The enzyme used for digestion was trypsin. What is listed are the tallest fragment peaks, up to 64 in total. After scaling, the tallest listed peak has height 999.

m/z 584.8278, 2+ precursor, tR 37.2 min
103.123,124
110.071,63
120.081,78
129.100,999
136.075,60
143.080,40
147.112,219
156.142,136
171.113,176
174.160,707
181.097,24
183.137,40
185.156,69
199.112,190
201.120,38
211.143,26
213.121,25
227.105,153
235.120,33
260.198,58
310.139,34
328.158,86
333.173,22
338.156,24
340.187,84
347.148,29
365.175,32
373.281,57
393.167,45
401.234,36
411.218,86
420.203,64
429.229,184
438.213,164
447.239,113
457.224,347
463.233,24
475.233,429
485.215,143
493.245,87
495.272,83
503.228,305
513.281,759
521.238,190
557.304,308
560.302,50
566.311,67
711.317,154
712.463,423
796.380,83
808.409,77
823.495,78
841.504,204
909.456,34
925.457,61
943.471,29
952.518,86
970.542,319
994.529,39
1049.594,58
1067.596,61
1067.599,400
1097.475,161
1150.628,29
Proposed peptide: TPEEPIELIK (fairly high); alternatively TPEEPLELIK (very low)
Molecular formula: C53H89N11O18
Matched intensity: 24%
Backbone bonds with an ion: 7 of 9
Order taken from the database: P5-E7
Fragment assignments (top candidate): 147.112: y1, 171.113: a2, 181.097: b2-H2O, 260.198: y2, 310.139: b3-H2O, 340.187: int EPI, 373.281: y3, 712.463: y6, 796.380: b7, 823.495: y7-H2O, 841.504: y7, 909.456: b8, 970.542: y8, 1049.594: y9-H2O, 1067.599: y9